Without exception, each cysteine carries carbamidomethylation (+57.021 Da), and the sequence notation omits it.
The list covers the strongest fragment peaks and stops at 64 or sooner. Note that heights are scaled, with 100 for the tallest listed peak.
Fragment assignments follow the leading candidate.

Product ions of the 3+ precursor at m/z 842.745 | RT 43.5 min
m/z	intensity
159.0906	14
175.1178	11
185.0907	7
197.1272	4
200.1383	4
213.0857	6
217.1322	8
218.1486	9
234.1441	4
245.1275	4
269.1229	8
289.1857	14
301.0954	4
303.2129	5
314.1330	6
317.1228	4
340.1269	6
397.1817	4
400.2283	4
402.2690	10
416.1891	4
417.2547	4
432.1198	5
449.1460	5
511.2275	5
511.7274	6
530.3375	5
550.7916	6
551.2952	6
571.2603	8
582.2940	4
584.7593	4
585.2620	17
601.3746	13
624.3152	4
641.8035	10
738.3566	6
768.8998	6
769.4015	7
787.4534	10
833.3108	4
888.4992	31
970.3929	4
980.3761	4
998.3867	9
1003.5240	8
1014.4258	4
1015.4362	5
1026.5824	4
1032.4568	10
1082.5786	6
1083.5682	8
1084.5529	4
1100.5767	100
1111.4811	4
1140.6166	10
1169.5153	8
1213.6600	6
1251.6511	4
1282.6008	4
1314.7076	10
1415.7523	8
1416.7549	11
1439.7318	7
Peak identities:
- 175.1178: y1 +R
- 303.2129: y2 +K
- 417.2547: y3 +N
- 530.3375: y4 +I
- 601.3746: y5 +A
- 787.4534: y6 +W
- 888.4992: y7 +T
- 1003.5240: y8 +D
- 1100.5767: y9 +P
- 550.7916: y9++
- 1213.6600: y10 +L
- 1314.7076: y11 +T
- 1415.7523: y12 +T
- 449.1460: b3 +WN[+0.9840]M[+15.9949]
- 998.3867: b8
- 400.2283: y3-NH3
- 432.1198: b3-NH3
- 833.3108: b7-H2O
- 980.3761: b8-H2O
- 970.3929: a8
- 185.0907: internal PD-CO
- 213.0857: internal PD
- 314.1330: internal PDT
- 159.0906: imm. W
- 551.2952: y9++ isotope
- 1416.7549: y12 isotope
Top candidate: WN[+0.9840]M[+15.9949]IDSSFITTLPDTWAINKR
Probability correct: 0.70
Other possibilities: W[+15.9949]N[+0.9840]MIDSSFITTLPDTWAINKR 0.25
Too few site-determining ions to place the modification firmly.
Species: Flavobacterium johnsoniae
Neutral mass: 2525.213 Da

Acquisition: The biological source of the sample is Flavobacterium johnsoniae UW101. Recorded for this sample: strain: UW101; material: soluble fraction; extract: SDS-PAGE gel bands, trypsin digest. The peptides come from proteins digested with trypsin. Instrument of acquisition: Orbitrap Fusion Lumos.